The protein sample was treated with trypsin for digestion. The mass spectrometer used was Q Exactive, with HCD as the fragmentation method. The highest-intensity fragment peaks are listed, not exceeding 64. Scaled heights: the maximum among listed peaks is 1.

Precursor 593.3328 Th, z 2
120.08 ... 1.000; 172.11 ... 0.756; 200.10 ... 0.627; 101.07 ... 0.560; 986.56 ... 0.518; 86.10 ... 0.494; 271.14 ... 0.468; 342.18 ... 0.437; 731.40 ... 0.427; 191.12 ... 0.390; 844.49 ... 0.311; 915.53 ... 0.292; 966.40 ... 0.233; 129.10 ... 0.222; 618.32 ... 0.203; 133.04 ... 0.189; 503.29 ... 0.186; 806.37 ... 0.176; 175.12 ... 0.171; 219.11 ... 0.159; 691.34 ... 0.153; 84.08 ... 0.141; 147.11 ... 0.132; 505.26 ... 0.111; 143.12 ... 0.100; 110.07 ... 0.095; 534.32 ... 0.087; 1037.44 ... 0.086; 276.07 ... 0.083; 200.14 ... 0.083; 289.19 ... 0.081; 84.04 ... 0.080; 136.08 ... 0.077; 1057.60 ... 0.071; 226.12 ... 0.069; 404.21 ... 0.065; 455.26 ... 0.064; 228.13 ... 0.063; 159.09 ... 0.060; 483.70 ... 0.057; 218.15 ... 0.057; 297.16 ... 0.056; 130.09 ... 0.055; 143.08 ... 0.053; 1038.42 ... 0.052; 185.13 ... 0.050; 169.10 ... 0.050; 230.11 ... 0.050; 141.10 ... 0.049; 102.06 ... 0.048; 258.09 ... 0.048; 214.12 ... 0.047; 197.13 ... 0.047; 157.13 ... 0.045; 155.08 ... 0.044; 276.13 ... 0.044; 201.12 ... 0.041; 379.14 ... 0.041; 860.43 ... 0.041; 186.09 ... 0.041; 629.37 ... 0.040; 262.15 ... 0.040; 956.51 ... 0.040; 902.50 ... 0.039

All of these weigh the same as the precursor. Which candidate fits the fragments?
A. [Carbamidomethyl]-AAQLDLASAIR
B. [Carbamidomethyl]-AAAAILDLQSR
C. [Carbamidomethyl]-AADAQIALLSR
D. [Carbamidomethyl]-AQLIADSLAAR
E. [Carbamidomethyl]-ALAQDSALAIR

Candidate B, [Carbamidomethyl]-AAAAILDLQSR.

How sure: 85%
Peak identities: Q-NH3 immonium 84.04, L/I immonium 86.10, a1 101.07, AA internal 143.08, AI-CO internal 157.13, a2 172.11, y1 175.12, AI internal 185.13, b2 200.10, AAA internal 214.12, y2 262.15, b3 271.14, b4 342.18, b5 455.26, y4 503.29, y5 618.32, y6 731.40, y7 844.49, y8 915.53, y9 986.56, y10 1057.60